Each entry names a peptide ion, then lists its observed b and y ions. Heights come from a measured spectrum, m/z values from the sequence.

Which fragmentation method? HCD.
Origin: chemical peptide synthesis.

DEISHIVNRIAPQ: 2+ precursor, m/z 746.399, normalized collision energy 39
147.076=3000 y1
244.129=9999 y2
245.077=6601 b2
315.166=1100 y3
358.161=1000 b3
445.193=500 b4
524.307=900 y9^2
532.778=1800 b9^2
567.823=300 y10^2
582.252=1999 b5
584.352=600 y5
589.320=400 b10^2
624.838=400 b11^2
695.336=900 b6
698.394=2300 y6
794.404=400 b7
797.463=7900 y7
908.447=100 b8
910.547=6098 y8
1047.606=1899 y9
1064.548=600 b9
1134.638=2600 y10
1177.632=200 b10
1247.722=200 y11
1248.670=600 b11

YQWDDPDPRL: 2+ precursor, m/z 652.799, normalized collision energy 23
292.129=7499 b2
385.256=9301 y3
478.208=900 b3
507.238=500 y8^2
571.267=500 y9^2
593.235=500 b4
597.336=3401 y5
708.262=1700 b5
712.362=1200 y6
827.389=2199 y7
920.342=1899 b7
1013.469=9999 y8
1141.527=100 y9

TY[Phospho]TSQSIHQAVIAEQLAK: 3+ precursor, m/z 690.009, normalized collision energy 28
147.113=1600 y1
218.150=1000 y2
331.234=400 y3
345.085=8700 b2
446.132=1500 b3
459.293=400 y4
499.703=600 b8^2
563.732=2400 b9^2
588.335=500 y5
599.250=2500 b10^2
604.343=3200 y11^2
648.785=500 b11^2
659.372=2099 y6
704.401=2099 y13^2
768.431=500 y14^2
772.456=3701 y7
811.947=3501 y15^2
862.471=9999 y16^2
871.525=1999 y8
942.562=2800 y9
983.985=1100 y17^2
1070.620=2199 y10
1207.679=1300 y11